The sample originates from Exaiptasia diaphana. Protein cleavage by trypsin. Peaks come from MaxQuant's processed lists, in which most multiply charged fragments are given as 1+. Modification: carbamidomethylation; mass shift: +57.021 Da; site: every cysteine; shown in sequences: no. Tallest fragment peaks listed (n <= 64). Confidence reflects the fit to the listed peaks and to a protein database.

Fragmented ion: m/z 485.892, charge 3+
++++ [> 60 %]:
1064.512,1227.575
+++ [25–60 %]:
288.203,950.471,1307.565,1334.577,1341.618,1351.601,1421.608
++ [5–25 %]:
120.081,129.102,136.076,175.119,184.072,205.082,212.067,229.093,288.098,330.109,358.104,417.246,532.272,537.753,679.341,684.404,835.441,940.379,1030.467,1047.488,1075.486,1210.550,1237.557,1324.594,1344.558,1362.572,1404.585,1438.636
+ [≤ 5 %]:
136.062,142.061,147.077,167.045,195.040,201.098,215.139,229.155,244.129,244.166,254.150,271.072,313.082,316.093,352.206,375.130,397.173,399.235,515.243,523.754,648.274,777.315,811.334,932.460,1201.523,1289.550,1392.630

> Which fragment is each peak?
immonium F = 120.081; immonium Y = 136.076; y1 = 175.119; a2 = 201.098; b2-NH3 = 212.067; b2 = 229.093; y2 = 288.203; b3-NH3 = 375.130; y3-H2O = 399.235; y3 = 417.246; y4-NH3 = 515.243; y8-H2O^2+ = 523.754; y4 = 532.272; y5 = 679.341; y6 = 835.441; y7-H2O = 932.460; y7 = 950.471; y8-NH3 = 1047.488; y8 = 1064.512; y9-NH3 = 1210.550; y9 = 1227.575; y10-NH3 = 1324.594; y10 = 1341.618

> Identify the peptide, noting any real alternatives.
NNYNDRFDEIR
Assignment confidence: 99%
Competing matches: none found

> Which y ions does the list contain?
y1, y2, y3, y4, y5, y6, y7, y8, y9 and y10.